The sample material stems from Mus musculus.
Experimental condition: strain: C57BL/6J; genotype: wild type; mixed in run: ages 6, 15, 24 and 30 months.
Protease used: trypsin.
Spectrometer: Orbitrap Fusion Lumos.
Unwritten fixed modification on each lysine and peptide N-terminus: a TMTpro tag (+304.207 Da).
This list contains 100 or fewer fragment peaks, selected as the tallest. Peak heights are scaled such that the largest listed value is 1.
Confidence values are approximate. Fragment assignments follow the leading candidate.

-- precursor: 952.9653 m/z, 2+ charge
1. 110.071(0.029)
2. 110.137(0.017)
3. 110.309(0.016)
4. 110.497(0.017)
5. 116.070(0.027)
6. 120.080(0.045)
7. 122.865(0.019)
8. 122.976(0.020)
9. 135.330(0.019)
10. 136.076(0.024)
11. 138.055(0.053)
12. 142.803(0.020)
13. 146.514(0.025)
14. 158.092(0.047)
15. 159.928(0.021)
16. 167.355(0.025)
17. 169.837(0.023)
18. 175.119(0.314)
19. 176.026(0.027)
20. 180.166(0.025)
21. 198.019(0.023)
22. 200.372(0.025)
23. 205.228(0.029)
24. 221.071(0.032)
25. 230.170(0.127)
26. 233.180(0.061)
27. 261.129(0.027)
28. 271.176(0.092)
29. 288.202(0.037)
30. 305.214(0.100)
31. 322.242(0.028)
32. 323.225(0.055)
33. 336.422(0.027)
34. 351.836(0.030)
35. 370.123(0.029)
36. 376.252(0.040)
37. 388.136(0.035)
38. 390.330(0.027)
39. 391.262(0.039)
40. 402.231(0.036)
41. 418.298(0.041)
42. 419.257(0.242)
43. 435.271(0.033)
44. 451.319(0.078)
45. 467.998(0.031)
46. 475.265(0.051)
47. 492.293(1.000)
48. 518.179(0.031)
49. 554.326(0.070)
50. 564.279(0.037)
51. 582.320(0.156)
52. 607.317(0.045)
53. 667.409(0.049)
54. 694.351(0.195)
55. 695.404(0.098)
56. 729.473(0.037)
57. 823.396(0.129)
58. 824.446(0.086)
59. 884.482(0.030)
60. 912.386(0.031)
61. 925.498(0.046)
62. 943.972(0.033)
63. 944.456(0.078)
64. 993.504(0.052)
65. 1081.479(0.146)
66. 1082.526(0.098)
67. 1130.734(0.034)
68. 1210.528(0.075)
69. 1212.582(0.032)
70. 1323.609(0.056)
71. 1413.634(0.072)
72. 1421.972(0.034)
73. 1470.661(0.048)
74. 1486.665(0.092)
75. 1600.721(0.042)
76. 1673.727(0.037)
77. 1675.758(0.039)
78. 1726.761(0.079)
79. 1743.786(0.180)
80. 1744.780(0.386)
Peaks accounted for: 175.12 -> y(1) +R | 288.20 -> y(2) +L | 435.27 -> y(3) +F | 492.29 -> y(4) +G | 607.32 -> y(5) +D | 694.35 -> y(6) +S | 823.40 -> y(7) +E | 1081.48 -> y(9) +EE | 1210.53 -> y(10) +E | 1323.61 -> y(11) +L | 1486.67 -> y(12) +Y | 419.26 -> b(1) +N | 582.32 -> b(2) +Y | 695.40 -> b(3) +L | 824.45 -> b(4) +E | 1082.53 -> b(6) +EE | 1413.63 -> b(9) +ESD | 1470.66 -> b(10) +G | 158.09 -> y(1)-NH3 | 271.18 -> y(2)-NH3 | 475.27 -> y(4)-NH3 | 391.26 -> a(1) | 554.33 -> a(2) | 667.41 -> a(3) | 944.46 -> precursor-NH3(2+) | 370.12 -> EEE-H2O internal | 388.14 -> EEE internal | 120.08 -> immonium F | 136.08 -> immonium Y | 305.21 -> cleaved tag
Suggested sequence: NYLEEEESDGFLR
Match probability: 99%
PTMs: only the fixed ones
Formula: C77[13C]7H126N18[15N]2O30
Calculated mass: 1903.9124 Da
Precursor mass error: +1.9 ppm
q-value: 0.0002
Protein match: Transmembrane protein 59 (Tmem59, Q9QY73)
Protein positions: 220-232
Observed mass: 1903.916 Da
Residues the ladder does not order: none